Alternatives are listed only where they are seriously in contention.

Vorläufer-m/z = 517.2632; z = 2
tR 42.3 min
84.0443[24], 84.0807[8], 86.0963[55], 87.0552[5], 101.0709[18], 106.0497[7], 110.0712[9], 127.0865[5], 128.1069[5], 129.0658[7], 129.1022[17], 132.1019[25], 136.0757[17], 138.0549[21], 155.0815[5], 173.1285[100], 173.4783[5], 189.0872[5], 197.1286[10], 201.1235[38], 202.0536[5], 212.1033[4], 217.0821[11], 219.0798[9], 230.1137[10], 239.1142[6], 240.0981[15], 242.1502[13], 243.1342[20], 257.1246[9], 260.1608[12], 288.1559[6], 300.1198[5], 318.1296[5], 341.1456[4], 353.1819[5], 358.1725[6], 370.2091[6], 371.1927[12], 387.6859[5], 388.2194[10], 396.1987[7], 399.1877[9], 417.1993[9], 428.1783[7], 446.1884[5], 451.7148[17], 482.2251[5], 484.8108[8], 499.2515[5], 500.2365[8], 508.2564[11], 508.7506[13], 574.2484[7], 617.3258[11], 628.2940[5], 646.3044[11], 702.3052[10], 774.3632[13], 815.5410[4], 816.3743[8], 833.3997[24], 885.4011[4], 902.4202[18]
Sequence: SISETQQQL (0.99)
Modifications: none; Molecular formula: C42H72N12O18; Calculated mass: 1032.5088 Da; Mass error: +3.0 ppm; Backbone bonds with an ion: 6 of 8; Protein match: Protein NLRC5 (NLRC5, Q86WI3); Residues: 1414-1422; Observed mass: 1032.512 Da; Order not fixed by the main ion series: S1-I2, T5-Q6
Annotation:
* 84.0443 = imm(E-H2O)
* 86.0963 = imm(L/I)
* 101.0709 = imm(Q)
* 132.1019 = y1
* 173.1285 = a2
* 189.0872 = int(SE-CO)
* 201.1235 = b2
* 212.1033 = int(TQ-H2O)
* 217.0821 = int(SE)
* 230.1137 = int(TQ)
* 242.1502 = y2-H2O
* 243.1342 = y2-NH3
* 257.1246 = int(QQ)
* 260.1608 = y2
* 288.1559 = b3
* 300.1198 = int(SET-H2O)
* 318.1296 = int(SET)
* 358.1725 = int(TQQ)
* 370.2091 = y3-H2O
* 371.1927 = y3-NH3
* 388.2194 = y3
* 399.1877 = b4-H2O
* 417.1993 = b4
* 446.1884 = int(SETQ)
* 499.2515 = y4-NH3
* 500.2365 = b5-H2O
* 508.2564 = p-H2O²⁺
* 508.7506 = p-NH3²⁺
* 617.3258 = y5
* 628.2940 = b6-H2O
* 646.3044 = b6
* 774.3632 = b7
* 816.3743 = y7-NH3
* 833.3997 = y7
* 885.4011 = b8-NH3
* 902.4202 = b8

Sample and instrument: Taxon: Homo sapiens. Conditions of this sample: run type: fraction series; strain: SK-N-MC expressing HLA-A*02:01; material: cells; health: Ewing sarcoma; treatment: interferon gamma; dose: 100 IU/mL; time: 24 h; extract: HLA class I peptides (bb7.2 immunoprecipitation); fraction: 1. No protease digestion was performed before the peptides were measured. Acquisition details: instrument Orbitrap Fusion, fragmentation HCD.